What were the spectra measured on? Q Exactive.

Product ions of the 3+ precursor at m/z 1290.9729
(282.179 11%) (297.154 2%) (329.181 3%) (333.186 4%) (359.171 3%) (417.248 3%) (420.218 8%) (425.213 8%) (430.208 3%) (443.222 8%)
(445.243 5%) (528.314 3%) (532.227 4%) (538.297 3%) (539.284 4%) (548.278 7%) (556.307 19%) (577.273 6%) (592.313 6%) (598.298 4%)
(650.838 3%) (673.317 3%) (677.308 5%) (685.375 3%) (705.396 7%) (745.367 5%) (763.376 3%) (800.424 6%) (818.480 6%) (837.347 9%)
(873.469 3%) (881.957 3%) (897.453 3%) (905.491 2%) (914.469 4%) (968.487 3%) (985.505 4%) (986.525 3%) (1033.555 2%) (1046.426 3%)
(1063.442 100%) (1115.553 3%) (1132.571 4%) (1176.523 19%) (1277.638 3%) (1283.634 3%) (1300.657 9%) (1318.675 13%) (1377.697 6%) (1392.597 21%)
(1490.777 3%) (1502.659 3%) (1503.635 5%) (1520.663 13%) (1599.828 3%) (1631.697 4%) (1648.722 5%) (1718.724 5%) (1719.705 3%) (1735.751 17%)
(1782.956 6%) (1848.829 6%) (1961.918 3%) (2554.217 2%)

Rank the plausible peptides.
NLSQLPNFAFSVPLAYFLLSQQTDLPEC[Carbamidomethyl]EQSSAR (prob. 0.99)

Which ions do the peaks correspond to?
333.186 y3; 420.218 y4; 548.278 y5; 837.347 y7; 1063.442 y9; 532.227 y9^2; 1176.523 y10; 1392.597 y12; 1520.663 y13; 1648.722 y14; 1735.751 y15; 1848.829 y16; 1961.918 y17; 443.222 b4; 556.307 b5; 914.469 b8; 985.505 b9; 1132.571 b10; 1318.675 b12; 1599.828 b15; 1046.426 y9-17; 1502.659 y13-18; 1503.635 y13-17; 1631.697 y14-17; 1718.724 y15-17; 297.154 b3-18; 425.213 b4-18; 538.297 b5-18; 539.284 b5-17; 897.453 b8-17; 968.487 b9-17; 1115.553 b10-17; 1300.657 b12-18; 528.314 a5; 282.179 internal-PLA; 329.181 internal-LSQ; 359.171 internal-PNF; 430.208 internal-PNFA; 445.243 internal-PLAY; 577.273 internal-PNFAF; 592.313 internal-PLAYF; 705.396 internal-PLAYFL; 986.525 b9 iso1; 1719.705 y15-17 iso1